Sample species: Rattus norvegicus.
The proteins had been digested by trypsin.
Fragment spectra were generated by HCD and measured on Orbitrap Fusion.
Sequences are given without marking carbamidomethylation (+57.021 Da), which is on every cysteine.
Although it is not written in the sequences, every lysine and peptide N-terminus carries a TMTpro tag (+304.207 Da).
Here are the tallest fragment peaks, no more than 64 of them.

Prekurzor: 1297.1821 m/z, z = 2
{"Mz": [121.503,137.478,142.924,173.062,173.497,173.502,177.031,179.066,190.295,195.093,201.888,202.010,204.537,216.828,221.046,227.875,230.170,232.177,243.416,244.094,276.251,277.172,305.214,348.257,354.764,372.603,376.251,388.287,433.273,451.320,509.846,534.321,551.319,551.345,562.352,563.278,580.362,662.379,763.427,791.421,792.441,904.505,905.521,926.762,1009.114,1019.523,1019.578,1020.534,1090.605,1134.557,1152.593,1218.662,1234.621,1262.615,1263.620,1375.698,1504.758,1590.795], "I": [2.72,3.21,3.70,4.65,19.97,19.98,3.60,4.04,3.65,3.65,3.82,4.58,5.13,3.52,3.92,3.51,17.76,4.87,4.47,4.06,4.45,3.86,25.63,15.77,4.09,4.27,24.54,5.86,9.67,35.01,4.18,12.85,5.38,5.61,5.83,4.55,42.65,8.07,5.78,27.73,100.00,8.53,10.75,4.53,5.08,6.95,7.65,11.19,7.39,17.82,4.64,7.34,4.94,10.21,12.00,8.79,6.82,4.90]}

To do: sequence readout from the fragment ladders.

With m/z 1297.1821 and charge 2+, the precursor has a neutral mass of 2592.350 Da.

The y-ion series, read from the C-terminus, with a start of 19.018 (water plus a proton):
y1 451.320: +432.302 = K(+304.21)
y2 580.362: +129.042 = E
y4 792.441: +212.079 = a gap that fits D + P (order open)
y5 905.521: +113.080 = L/I
y7 1090.605: +185.084 = a gap that fits A + N, or G + Q (order open)
y8 1218.662: +128.057 = Q
Taking the last y ion from MH+ leaves 1374.69 = residues not identified by this step

Reading from the N-terminal end, the b series starts at a proton (1.007):
b1 376.251: +375.244 = A with the terminal +304.21
b2 433.273: +57.022 = G
b3 534.321: +101.048 = T
b4 662.379: +128.058 = Q
b5 791.421: +129.042 = E
b6 904.505: +113.084 = L/I
b7 1019.523: +115.018 = D
b8 1134.557: +115.034 = D
b9 1262.615: +128.058 = Q
b10 1375.698: +113.083 = L/I

Reading, N- to C-terminus: AGTQELDDQLQ(185.084 Da)L(212.079 Da)EK (unresolved stretches are given as masses). L = Leu or Ile.

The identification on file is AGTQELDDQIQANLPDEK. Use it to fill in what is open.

The gap of 185.084 is AN, calculated 185.080.
The gap of 212.079 is PD, calculated 212.080.
Its calculated mass is 2592.353 Da, and the precursor gives 2592.350.

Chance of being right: 99%
Annotated peaks: 792.441 y(4), 580.362 y(2), 451.320 y(1), 791.421 b(5), 305.214 intact tag, 376.251 b(1), 1134.557 b(8), 348.257 a(1), 534.321 b(3), 1263.620 b(9)+i, 905.521 y(5), 1262.615 b(9), 433.273 b(2), 1375.698 b(10), 904.505 b(6), 662.379 b(4), 1090.605 y(7), 1218.662 y(8), 1019.523 b(7), 562.352 y(2)-H2O, 763.427 a(5), 1234.621 a(9), 244.094 internal-DQ